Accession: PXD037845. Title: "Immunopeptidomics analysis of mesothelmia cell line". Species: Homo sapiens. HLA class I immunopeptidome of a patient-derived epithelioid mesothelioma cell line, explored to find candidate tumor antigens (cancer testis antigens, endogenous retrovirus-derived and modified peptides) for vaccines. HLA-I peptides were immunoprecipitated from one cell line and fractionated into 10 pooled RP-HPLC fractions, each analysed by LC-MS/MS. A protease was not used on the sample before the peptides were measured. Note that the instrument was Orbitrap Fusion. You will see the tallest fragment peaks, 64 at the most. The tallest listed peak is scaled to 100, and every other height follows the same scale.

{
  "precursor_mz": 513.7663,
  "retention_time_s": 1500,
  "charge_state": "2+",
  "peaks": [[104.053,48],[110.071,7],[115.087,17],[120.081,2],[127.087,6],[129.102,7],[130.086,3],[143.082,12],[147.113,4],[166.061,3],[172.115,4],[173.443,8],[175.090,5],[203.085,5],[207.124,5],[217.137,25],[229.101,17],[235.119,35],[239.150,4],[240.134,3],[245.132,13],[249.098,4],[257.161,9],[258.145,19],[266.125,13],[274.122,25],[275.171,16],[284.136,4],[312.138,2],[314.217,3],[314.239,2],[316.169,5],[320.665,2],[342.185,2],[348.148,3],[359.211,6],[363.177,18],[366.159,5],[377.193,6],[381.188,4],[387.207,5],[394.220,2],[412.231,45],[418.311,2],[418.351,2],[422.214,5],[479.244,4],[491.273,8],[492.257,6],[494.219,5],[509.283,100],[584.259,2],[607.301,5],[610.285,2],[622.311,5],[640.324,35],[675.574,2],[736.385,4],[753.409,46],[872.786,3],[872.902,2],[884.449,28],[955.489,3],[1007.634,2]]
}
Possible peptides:
  AAMLMPHQK: 99%
Modifications: none; Calculated monoisotopic mass: 1025.5150 Da; Explained intensity: 87%; Organism: Homo sapiens
Interpreted peaks:
104.053 → imm M
110.071 → imm H
115.087 → a2
129.102 → y1-H2O
130.086 → y1-NH3
143.082 → b2
147.113 → y1
175.090 → internal AM-CO
203.085 → internal AM
207.124 → internal PH-CO
217.137 → internal ML-CO
229.101 → internal MP
235.119 → internal PH
245.132 → internal ML
257.161 → y2-H2O
258.145 → y2-NH3
266.125 → internal HQ
274.122 → b3
275.171 → y2
316.169 → internal AML
320.665 → y5++
342.185 → internal LMP
359.211 → a4
363.177 → internal PHQ
366.159 → internal MPH
387.207 → b4
394.220 → y3-H2O
412.231 → y3
479.244 → internal LMPH
491.273 → y4-H2O
492.257 → y4-NH3
494.219 → internal MPHQ
509.283 → y4
640.324 → y5
736.385 → y6-NH3
753.409 → y6
884.449 → y7
955.489 → y8